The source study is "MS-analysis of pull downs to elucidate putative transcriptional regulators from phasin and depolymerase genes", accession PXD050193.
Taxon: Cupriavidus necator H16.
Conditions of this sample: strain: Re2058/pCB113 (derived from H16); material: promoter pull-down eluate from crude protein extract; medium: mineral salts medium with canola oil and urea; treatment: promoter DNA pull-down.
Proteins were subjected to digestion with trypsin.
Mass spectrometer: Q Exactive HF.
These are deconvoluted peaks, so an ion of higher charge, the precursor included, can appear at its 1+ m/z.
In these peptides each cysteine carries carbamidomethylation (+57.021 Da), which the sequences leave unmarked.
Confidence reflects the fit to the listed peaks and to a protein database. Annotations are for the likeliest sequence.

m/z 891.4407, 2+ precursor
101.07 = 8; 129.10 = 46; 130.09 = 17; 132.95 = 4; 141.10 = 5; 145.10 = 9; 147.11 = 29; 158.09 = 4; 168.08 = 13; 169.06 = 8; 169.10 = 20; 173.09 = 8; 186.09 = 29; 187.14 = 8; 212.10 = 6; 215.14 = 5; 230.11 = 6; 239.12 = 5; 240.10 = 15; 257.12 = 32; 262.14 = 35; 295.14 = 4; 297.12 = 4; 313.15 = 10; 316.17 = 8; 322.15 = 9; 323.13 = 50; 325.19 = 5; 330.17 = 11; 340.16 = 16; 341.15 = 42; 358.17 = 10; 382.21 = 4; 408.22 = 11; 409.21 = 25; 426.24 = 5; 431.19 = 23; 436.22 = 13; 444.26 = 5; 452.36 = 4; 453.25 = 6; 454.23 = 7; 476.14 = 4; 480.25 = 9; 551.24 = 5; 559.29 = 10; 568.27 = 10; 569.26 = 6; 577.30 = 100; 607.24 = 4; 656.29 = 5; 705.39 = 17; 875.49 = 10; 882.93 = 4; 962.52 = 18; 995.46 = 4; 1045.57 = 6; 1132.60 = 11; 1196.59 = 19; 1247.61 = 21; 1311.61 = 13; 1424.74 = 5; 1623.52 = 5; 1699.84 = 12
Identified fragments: 147.11 is y1 +K | 262.14 is y2 +D | 409.21 is y3 +F | 480.25 is y4 +A | 577.30 is y5 +P | 705.39 is y6 +K | 875.49 is y8 +GL | 962.52 is y9 +S | 1196.59 is y11 +SM[Oxidation] | 1311.61 is y12 +D | 186.09 is b2 +QG | 257.12 is b3 +A | 358.17 is b4 +T | 129.10 is y1-H2O | 130.09 is y1-NH3 | 559.29 is y5-H2O | 1045.57 is y10-CH4SO | 1132.60 is y11-CH4SO | 168.08 is b2-H2O | 169.06 is b2-NH3 | 239.12 is b3-H2O | 240.10 is b3-NH3 | 340.16 is b4-H2O | 341.15 is b4-NH3 | 453.25 is b5-H2O | 454.23 is b5-NH3 | 568.27 is b6-H2O | 569.26 is b6-NH3 | 656.29 is b7-NH3 | 101.07 is a1 | 158.09 is a2 | 882.93 is precursor-NH3^2 | 141.10 is int. PA-CO | 145.10 is int. AT-CO | 169.10 is int. PA | 173.09 is int. AT | 187.14 is int. TL-CO | 212.10 is int. GAT-H2O | 215.14 is int. TL | 230.11 is int. GAT | 316.17 is int. PAF | 330.17 is int. TLD | 431.19 is int. PAFD | 444.26 is int. KPAF
Rank 1: QGATLDSM[Oxidation]SGLKPAFDK
Confidence in the match: very high, 99%
Could also be: none found
Mods: oxidation on M8
Elemental formula: C76H124N20O27S
Calculated monoisotopic mass: 1780.8666 Da
Error: +0.2 ppm
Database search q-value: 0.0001
Species: Cupriavidus necator
Precursor neutral mass: 1780.867 Da